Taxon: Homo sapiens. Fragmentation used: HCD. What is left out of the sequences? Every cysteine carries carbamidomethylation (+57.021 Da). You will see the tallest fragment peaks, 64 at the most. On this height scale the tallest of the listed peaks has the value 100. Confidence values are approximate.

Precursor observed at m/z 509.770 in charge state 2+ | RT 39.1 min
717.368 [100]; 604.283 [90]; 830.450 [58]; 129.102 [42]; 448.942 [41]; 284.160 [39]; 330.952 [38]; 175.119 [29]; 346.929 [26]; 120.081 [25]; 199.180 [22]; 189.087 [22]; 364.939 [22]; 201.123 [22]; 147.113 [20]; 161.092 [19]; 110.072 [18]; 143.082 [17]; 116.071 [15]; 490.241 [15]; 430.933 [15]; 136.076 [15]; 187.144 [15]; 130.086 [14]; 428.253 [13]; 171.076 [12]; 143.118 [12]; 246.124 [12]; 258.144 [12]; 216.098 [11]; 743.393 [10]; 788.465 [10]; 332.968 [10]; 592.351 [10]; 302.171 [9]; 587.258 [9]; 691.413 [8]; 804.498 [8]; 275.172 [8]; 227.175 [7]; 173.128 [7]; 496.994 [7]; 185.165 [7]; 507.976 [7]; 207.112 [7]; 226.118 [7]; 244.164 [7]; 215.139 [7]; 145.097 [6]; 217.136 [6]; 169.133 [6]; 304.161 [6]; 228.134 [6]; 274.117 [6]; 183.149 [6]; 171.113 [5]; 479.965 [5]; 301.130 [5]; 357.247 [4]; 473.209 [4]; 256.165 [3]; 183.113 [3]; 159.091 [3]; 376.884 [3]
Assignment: STIINWER (99%)
Mods: none | Monoisotopic mass: 1017.5243 Da | Explained intensity: 46% | Backbone bonds with an ion: 6 of 7 | Stretches of unproven order: S1-T2
Peak identities:
717.368 [100] y5; 604.283 [90] y4; 830.450 [58] y6; 129.102 [42] ?; 448.942 [41] ?; 284.160 [39] b3-H2O; 330.952 [38] ?; 175.119 [29] y1; 346.929 [26] ?; 120.081 [25] ?; 199.180 [22] int. II-CO; 189.087 [22] b2; 364.939 [22] ?; 201.123 [22] ?; 147.113 [20] ?; 161.092 [19] a2; 110.072 [18] ?; 143.082 [17] ?; 116.071 [15] ?; 490.241 [15] y3; 430.933 [15] ?; 136.076 [15] ?; 187.144 [15] int. TI-CO; 130.086 [14] ?; 428.253 [13] ?; 171.076 [12] b2-H2O; 143.118 [12] ?; 246.124 [12] ?; 258.144 [12] ?; 216.098 [11] ?; 743.393 [10] ?; 788.465 [10] ?; 332.968 [10] ?; 592.351 [10] ?; 302.171 [9] b3; 587.258 [9] y4-NH3; 691.413 [8] ?; 804.498 [8] ?; 275.172 [8] ?; 227.175 [7] int. II; 173.128 [7] ?; 496.994 [7] ?; 185.165 [7] ?; 507.976 [7] ?; 207.112 [7] ?; 226.118 [7] ?; 244.164 [7] ?; 215.139 [7] int. TI; 145.097 [6] ?; 217.136 [6] ?; 169.133 [6] ?; 304.161 [6] y2; 228.134 [6] int. IN; 274.117 [6] ?; 183.149 [6] ?; 171.113 [5] ?; 479.965 [5] ?; 301.130 [5] int. NW; 357.247 [4] ?; 473.209 [4] ?; 256.165 [3] ?; 183.113 [3] ?; 159.091 [3] W immonium; 376.884 [3] ?